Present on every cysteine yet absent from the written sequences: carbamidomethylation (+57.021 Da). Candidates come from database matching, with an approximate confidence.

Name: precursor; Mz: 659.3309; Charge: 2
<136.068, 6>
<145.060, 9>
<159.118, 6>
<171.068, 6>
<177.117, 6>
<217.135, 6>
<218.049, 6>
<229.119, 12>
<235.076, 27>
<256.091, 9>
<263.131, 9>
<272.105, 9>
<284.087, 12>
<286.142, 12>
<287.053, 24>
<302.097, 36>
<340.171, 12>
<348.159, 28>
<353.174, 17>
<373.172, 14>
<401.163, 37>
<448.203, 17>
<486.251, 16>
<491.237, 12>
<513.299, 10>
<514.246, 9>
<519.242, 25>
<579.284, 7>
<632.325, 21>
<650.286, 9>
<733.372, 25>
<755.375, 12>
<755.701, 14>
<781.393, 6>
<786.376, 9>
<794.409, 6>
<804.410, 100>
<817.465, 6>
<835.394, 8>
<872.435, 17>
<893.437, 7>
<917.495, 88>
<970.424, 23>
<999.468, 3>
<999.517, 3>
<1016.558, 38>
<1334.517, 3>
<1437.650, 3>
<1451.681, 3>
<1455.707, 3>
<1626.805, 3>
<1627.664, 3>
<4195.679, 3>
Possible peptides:
1. N[Deamidated]GEVIATIAEGDK, probability 0.95
Monoisotopic mass: 1316.6460 Da
Error: +1.0 ppm
Matched intensity: 56%
Order taken from the database: N1-E3, E10-K13
Assigned peaks:
y8 804.410
y9 917.495
y10 1016.558
b4 401.163
b3 302.097
y5 519.242
y7 733.372
y6 632.325
y4 448.203
a4 373.172
int(EV) 229.119
int(GEV) 286.142
b3-H2O 284.087
a2 145.060
b5 514.246

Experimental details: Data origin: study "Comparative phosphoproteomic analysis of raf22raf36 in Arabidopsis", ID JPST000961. Material from Arabidopsis thaliana was analysed. The proteins underwent trypsin digestion. Instrument | TripleTOF 5600.